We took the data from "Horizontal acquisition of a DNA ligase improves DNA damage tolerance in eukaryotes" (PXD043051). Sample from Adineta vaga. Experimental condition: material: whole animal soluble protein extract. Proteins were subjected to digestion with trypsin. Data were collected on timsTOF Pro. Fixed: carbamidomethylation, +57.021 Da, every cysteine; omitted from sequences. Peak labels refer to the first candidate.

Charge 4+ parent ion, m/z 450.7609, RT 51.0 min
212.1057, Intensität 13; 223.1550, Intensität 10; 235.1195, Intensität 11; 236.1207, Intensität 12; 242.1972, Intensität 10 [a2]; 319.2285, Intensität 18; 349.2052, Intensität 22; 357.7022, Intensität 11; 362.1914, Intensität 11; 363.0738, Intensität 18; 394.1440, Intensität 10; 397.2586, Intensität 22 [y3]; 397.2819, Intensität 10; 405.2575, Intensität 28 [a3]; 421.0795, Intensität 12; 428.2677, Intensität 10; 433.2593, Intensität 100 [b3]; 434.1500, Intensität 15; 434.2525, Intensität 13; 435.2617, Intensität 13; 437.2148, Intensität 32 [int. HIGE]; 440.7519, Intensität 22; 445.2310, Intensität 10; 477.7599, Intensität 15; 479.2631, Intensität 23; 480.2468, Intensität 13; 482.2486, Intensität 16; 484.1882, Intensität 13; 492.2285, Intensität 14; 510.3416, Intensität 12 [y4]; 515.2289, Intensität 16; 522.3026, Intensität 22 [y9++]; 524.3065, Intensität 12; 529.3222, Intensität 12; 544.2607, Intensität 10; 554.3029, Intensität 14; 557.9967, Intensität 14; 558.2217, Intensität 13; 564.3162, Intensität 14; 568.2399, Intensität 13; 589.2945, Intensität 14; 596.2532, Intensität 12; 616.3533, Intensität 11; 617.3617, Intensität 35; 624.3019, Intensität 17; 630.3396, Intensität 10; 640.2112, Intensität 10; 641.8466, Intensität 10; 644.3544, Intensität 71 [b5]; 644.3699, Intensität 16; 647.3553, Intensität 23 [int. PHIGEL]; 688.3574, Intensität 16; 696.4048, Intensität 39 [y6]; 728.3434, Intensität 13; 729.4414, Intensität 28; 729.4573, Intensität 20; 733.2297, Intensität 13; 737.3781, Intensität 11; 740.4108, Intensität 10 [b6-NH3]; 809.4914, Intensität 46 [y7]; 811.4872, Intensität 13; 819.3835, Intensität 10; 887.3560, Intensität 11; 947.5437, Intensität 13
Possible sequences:
  RIYPNIPHIGELHIK | 0.99
Molecular formula: C84H134N24O20; Calculated mass: 1799.0206 Da; Error: -3.4 ppm; Share of listed intensity explained: 36%; Bond coverage: 7 of 14; Precursor neutral mass: 1799.014 Da